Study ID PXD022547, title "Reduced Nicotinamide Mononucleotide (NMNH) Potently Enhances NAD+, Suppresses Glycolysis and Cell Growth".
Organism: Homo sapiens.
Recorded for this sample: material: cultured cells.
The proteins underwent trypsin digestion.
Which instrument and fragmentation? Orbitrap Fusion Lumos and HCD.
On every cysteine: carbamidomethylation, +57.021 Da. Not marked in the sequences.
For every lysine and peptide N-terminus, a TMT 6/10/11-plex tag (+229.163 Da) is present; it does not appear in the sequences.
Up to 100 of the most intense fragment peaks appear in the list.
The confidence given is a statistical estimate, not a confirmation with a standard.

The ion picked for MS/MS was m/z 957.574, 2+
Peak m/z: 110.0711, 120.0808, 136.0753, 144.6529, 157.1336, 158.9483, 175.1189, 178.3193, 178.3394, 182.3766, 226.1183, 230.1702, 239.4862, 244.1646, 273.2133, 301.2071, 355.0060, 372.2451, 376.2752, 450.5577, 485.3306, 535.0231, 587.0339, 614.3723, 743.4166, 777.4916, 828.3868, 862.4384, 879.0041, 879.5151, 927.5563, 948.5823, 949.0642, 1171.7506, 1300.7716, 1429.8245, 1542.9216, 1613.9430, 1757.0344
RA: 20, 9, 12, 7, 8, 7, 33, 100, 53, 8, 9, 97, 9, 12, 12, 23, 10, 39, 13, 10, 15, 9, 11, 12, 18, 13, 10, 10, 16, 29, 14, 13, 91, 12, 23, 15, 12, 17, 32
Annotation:
175.12	y1 +R
1171.75	y8
1300.77	y9 +E
1429.82	y10 +E
1542.92	y11 +L
1613.94	y12 +A
301.21	b1 +A
372.25	b2 +A
485.33	b3 +L
614.37	b4 +E
743.42	b5 +E
777.49	b10^2
273.21	a1
948.58	p-H2O^2
949.06	p-NH3^2
230.17	cleaved tag
Likeliest peptide: AALEELVKLQGER (99%)
Mods: only the fixed ones; Formula: C79[13C]8H150N20[15N]2O25; Explained intensity: 52%; Bonds covered: 7 of 12; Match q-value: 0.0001; From protein: Histidine--tRNA ligase, cytoplasmic (HARS1, P12081); Protein positions: 5-17; Precursor neutral mass: 1913.133 Da